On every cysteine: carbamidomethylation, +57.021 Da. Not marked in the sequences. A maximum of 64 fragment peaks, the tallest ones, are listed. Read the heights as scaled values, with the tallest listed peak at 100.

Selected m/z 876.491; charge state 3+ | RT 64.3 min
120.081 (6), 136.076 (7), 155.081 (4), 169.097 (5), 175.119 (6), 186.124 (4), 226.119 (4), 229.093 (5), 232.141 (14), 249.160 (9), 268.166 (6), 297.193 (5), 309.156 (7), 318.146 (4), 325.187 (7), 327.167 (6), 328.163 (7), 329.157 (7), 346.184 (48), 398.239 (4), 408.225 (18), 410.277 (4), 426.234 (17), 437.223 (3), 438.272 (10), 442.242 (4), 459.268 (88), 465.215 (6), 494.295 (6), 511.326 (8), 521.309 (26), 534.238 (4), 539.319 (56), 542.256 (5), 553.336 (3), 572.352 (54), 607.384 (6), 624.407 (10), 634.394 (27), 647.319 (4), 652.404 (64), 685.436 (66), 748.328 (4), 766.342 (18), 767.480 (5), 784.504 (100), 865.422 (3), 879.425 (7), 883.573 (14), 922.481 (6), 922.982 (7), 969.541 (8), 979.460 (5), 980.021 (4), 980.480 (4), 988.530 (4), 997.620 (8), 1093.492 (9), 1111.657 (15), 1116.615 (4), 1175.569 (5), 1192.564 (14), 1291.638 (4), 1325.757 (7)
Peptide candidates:
#1 ITGPAVIPGYFSVDVNNVVLILNGR	99%
Modified residues: none; Elemental formula: C121H195N31O34; Backbone bonds with an ion: 15 of 24; Protein: Ribitol-5-phosphate xylosyltransferase 1 (RXYLT1, Q9Y2B1); Location: 145-169; Taxon: Homo sapiens; Residues the ladder does not order: I1-V6, P8-Y10, S12-V13, D14-V15
Fragment assignments:
mz,ion
175.119,y1
232.141,y2
346.184,y3
459.268,y4
572.352,y5
685.436,y6
784.504,y7
883.573,y8
997.620,y9
1111.657,y10
1325.757,y12
988.530,y18 2+
539.319,b6
652.404,b7
969.541,b10
1116.615,b11
329.157,y3-NH3
442.242,y4-NH3
767.480,y7-NH3
980.021,y18-NH3 2+
521.309,b6-H2O
634.394,b7-H2O
511.326,a6
624.407,a7
155.081,int GP
169.097,int PA
226.119,int GPA
229.093,int NN
268.166,int PAV
318.146,int PGY
325.187,int GPAV
327.167,int TGPA
328.163,int VNN
398.239,int ILNG
465.215,int PGYF
120.081,F immonium
136.076,Y immonium

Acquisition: Biological source: Homo sapiens. The experiment used HCD for fragmentation.